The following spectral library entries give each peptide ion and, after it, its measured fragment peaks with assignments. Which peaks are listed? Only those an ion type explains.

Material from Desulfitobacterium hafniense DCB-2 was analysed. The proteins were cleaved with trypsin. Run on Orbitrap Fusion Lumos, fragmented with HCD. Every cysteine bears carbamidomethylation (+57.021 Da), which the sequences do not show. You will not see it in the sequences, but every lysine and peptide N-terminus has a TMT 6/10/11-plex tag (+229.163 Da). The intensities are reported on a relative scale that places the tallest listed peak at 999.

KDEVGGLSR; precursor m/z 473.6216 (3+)
productMz: 112.0880 y: 147 id: immonium R-NH3,
productMz: 158.0939 y: 417 id: y1-NH3+,
productMz: 175.1205 y: 988 id: y1+,
productMz: 230.1722 y: 859 id: intact tag,
productMz: 245.1266 y: 364 id: y2-NH3+,
productMz: 262.1535 y: 97 id: y2+,
productMz: 294.2204 y: 74 id: b1++,
productMz: 315.1689 y: 60 id: internal GGLS,
productMz: 351.7346 y: 999 id: b2++,
productMz: 358.2120 y: 54 id: y3-NH3+,
productMz: 416.2565 y: 585 id: b3++,
productMz: 432.2604 y: 85 id: y4+,
productMz: 465.7910 y: 109 id: b4++,
productMz: 467.6178 y: 142 id: prec-H2O+++,
productMz: 467.9523 y: 187 id: prec-H2O+++ isotope,
productMz: 489.2820 y: 495 id: y5+,
productMz: 494.3022 y: 369 id: b5++,
productMz: 522.8132 y: 973 id: b6++,
productMz: 579.3557 y: 201 id: b7++,
productMz: 588.3512 y: 455 id: y6+,
productMz: 699.3845 y: 125 id: y7-H2O+,
productMz: 702.4633 y: 53 id: b2+,
productMz: 717.3944 y: 730 id: y7+,
productMz: 832.4216 y: 252 id: y8+,
productMz: 1044.6168 y: 110 id: b6+
ID confidence: secure, 99%

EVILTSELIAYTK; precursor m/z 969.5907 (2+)
productMz: 213.1604 y: 58 id: internal VI,
productMz: 227.1764 y: 53 id: internal IL,
productMz: 230.1720 y: 999 id: intact tag,
productMz: 243.1364 y: 69 id: internal EL,
productMz: 331.2209 y: 293 id: a1+,
productMz: 359.2158 y: 888 id: b1+,
productMz: 376.2790 y: 430 id: y1+,
productMz: 430.2900 y: 294 id: a2+,
productMz: 431.2171 y: 87 id: internal LTSE,
productMz: 458.2852 y: 912 id: b2+,
productMz: 477.3281 y: 266 id: y2+,
productMz: 543.3744 y: 157 id: a3+,
productMz: 571.3701 y: 833 id: b3+,
productMz: 640.3914 y: 345 id: y3+,
productMz: 684.4558 y: 365 id: b4+,
productMz: 711.4295 y: 384 id: y4+,
productMz: 785.5045 y: 138 id: b5+,
productMz: 824.5164 y: 191 id: y5+,
productMz: 872.5355 y: 112 id: b6+,
productMz: 937.5966 y: 98 id: y6+,
productMz: 973.5835 y: 73 id: a7+,
productMz: 983.5682 y: 108 id: b7-H2O+,
productMz: 1001.5779 y: 405 id: b7+,
productMz: 1114.6644 y: 197 id: b8+,
productMz: 1153.6700 y: 78 id: y8+,
productMz: 1254.7150 y: 89 id: y9+,
productMz: 1298.7859 y: 75 id: b10+,
productMz: 1299.7905 y: 87 id: b10+ isotope,
productMz: 1367.8068 y: 92 id: y10+,
productMz: 1368.8075 y: 137 id: y10+ isotope
ID confidence: secure, 99%

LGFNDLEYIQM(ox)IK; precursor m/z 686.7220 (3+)
productMz: 101.0717 y: 22 id: immonium Q,
productMz: 102.0557 y: 45 id: immonium E,
productMz: 120.0817 y: 44 id: immonium F,
productMz: 136.0767 y: 583 id: immonium Y,
productMz: 230.0790 y: 27 id: internal ND,
productMz: 230.1719 y: 189 id: intact tag,
productMz: 242.1517 y: 35 id: internal IQ,
productMz: 243.1358 y: 31 id: internal LE,
productMz: 249.1616 y: 84 id: internal YI-CO,
productMz: 276.1034 y: 27 id: internal QM(ox),
productMz: 277.1568 y: 22 id: internal YI,
productMz: 315.2621 y: 36 id: a1+,
productMz: 343.2573 y: 85 id: b1+,
productMz: 376.2790 y: 559 id: y1+,
productMz: 389.1880 y: 14 id: internal IQM(ox),
productMz: 400.2793 y: 107 id: b2+,
productMz: 489.3641 y: 403 id: y2+,
productMz: 519.3546 y: 24 id: a3+,
productMz: 547.3489 y: 95 id: b3+,
productMz: 572.4018 y: 285 id: y3-CH4SO+,
productMz: 633.3969 y: 16 id: a4+,
productMz: 636.4006 y: 163 id: y3+,
productMz: 661.3925 y: 108 id: b4+,
productMz: 700.4614 y: 272 id: y4-CH4SO+,
productMz: 746.4509 y: 19 id: y4-H2O+,
productMz: 747.4337 y: 59 id: y4-NH3+,
productMz: 759.3937 y: 21 id: b5-NH3+,
productMz: 764.4596 y: 156 id: y4+,
productMz: 776.4203 y: 985 id: b5+,
productMz: 813.5463 y: 89 id: y5-CH4SO+,
productMz: 861.5099 y: 41 id: a6+,
productMz: 877.5449 y: 33 id: y5+,
productMz: 889.5052 y: 284 id: b6+,
productMz: 976.6102 y: 43 id: y6-CH4SO+,
productMz: 990.5534 y: 170 id: a7+,
productMz: 1000.5391 y: 16 id: b7-H2O+,
productMz: 1001.5261 y: 22 id: b7-NH3+,
productMz: 1018.5485 y: 999 id: b7+,
productMz: 1040.6094 y: 15 id: y6+,
productMz: 1105.6542 y: 15 id: y7-CH4SO+,
productMz: 1153.6182 y: 94 id: a8+,
productMz: 1164.5951 y: 15 id: b8-NH3+,
productMz: 1181.6133 y: 300 id: b8+,
productMz: 1294.6974 y: 36 id: b9+,
productMz: 1295.7021 y: 36 id: b9+ isotope
ID confidence: secure, 99%

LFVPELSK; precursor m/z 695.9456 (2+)
productMz: 120.0818 y: 53 id: immonium F,
productMz: 199.1095 y: 25 id: internal PE-CO,
productMz: 227.1047 y: 54 id: internal PE,
productMz: 230.1721 y: 629 id: intact tag,
productMz: 247.1467 y: 29 id: internal FV,
productMz: 315.2622 y: 305 id: a1+,
productMz: 340.1894 y: 44 id: internal PEL,
productMz: 343.2573 y: 463 id: b1+,
productMz: 376.2790 y: 142 id: y1+,
productMz: 462.3317 y: 153 id: a2+,
productMz: 463.3115 y: 169 id: y2+,
productMz: 490.3272 y: 744 id: b2+,
productMz: 561.4015 y: 132 id: a3+,
productMz: 576.3969 y: 194 id: y3+,
productMz: 589.3965 y: 380 id: b3+,
productMz: 705.4418 y: 57 id: y4+,
productMz: 784.4803 y: 48 id: y5-H2O+,
productMz: 802.4938 y: 999 id: y5+,
productMz: 815.4917 y: 87 id: b5+,
productMz: 901.5616 y: 164 id: y6+,
productMz: 1048.6309 y: 132 id: y7+
ID confidence: secure, 99%

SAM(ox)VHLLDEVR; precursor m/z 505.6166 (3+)
productMz: 110.0723 y: 999 id: immonium H,
productMz: 158.0939 y: 81 id: y1-NH3+,
productMz: 175.1206 y: 272 id: y1+,
productMz: 223.1574 y: 74 id: internal HL-CO,
productMz: 229.1204 y: 37 id: internal LD,
productMz: 230.1724 y: 200 id: intact tag,
productMz: 245.0790 y: 50 id: internal DE,
productMz: 251.1526 y: 48 id: internal HL,
productMz: 257.1632 y: 57 id: y2-NH3+,
productMz: 274.1899 y: 345 id: y2+,
productMz: 289.2100 y: 42 id: a1+,
productMz: 317.2053 y: 46 id: b1+,
productMz: 358.1641 y: 47 id: internal LDE,
productMz: 360.2480 y: 40 id: a2+,
productMz: 386.2083 y: 109 id: b5++,
productMz: 388.2432 y: 237 id: b2+,
productMz: 403.2337 y: 181 id: y3+,
productMz: 441.2497 y: 42 id: y7++,
productMz: 471.2502 y: 22 id: internal LLDE,
productMz: 471.2811 y: 335 id: b3-CH4SO+,
productMz: 484.2836 y: 24 id: prec-CH4SO+++,
productMz: 518.2615 y: 145 id: y4+,
productMz: 535.2798 y: 245 id: b3+,
productMz: 556.8071 y: 25 id: b8++,
productMz: 570.3503 y: 375 id: b4-CH4SO+,
productMz: 606.3538 y: 96 id: a4+,
productMz: 616.3337 y: 26 id: b4-H2O+,
productMz: 631.3463 y: 392 id: y5+,
productMz: 634.3491 y: 186 id: b4+,
productMz: 707.4102 y: 29 id: b5-CH4SO+,
productMz: 744.4305 y: 379 id: y6+,
productMz: 881.4901 y: 92 id: y7+
ID confidence: secure, 99%